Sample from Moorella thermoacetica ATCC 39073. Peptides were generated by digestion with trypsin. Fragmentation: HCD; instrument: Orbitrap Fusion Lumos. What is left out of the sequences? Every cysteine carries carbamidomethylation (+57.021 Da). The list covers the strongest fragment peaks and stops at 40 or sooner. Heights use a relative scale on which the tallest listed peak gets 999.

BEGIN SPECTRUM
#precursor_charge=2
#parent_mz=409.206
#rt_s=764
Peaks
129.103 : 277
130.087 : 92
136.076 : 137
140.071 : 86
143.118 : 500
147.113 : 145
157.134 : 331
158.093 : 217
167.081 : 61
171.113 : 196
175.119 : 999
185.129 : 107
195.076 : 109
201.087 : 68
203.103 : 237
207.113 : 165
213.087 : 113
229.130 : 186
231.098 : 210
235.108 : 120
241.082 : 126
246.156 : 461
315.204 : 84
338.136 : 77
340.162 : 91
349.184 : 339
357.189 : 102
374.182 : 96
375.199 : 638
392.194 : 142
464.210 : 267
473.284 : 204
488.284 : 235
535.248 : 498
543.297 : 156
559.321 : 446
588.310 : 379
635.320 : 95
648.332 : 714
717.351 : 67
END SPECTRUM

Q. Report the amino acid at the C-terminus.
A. Arginine, symbol R.

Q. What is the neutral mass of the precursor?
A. Result 816.397 Da; calc: (m/z − 1.00728) × 2.

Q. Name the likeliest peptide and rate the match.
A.
1) EEAIEAR [near certain, 99%]

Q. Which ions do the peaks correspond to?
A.
  175.12 y1 +R
  246.16 y2 +A
  375.20 y3 +E
  488.28 y4 +I
  559.32 y5 +A
  158.09 y1-NH3
  229.13 y2-NH3
  357.19 y3-H2O
  241.08 b2-H2O
  231.10 a2